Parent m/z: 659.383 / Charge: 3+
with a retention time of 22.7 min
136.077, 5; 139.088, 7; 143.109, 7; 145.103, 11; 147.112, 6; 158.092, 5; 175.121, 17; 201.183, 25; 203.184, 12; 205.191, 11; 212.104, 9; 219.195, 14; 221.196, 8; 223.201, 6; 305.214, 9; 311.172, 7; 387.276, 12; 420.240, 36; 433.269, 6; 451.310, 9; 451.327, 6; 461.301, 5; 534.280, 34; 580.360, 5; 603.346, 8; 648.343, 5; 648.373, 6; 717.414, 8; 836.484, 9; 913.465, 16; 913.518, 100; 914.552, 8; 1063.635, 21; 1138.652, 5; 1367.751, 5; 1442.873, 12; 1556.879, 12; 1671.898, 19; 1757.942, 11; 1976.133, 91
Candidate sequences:
1. [iTRAQ8plex]-DNPK[iTRAQ8plex]PNVSEVLR (99%)
Modified residues: an iTRAQ 8-plex tag on the N-terminus and an iTRAQ 8-plex tag on K4
Calculated mass: 1975.1312 Da
Matched intensity: 64%
Protein match: Alpha-ketoglutarate dehydrogenase subunit 4 (KGD4, A0ABI7XYJ1)
Position in protein: 43-54
Precursor neutral mass: 1975.127 Da
Order taken from the database: P3-K4, P5-V7, S8-E9, V10-L11
Peak assignments: {"175.121": "y1+", "387.276": "y3+", "603.346": "y5+", "913.518": "y8+", "1442.873": "y10+", "1556.879": "y11+", "420.240": "b1+", "534.280": "b2+", "1063.635": "b4+", "158.092": "y1-NH3+", "1671.898": "b10-NH3+", "1976.133": "precursor+", "212.104": "NP internal", "311.172": "PNV internal", "305.214": "whole tag"}

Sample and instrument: organism=Felis catus. Recorded for this sample: time: 7 days post-infection. enzyme=trypsin. Source instrument: TripleTOF 5600.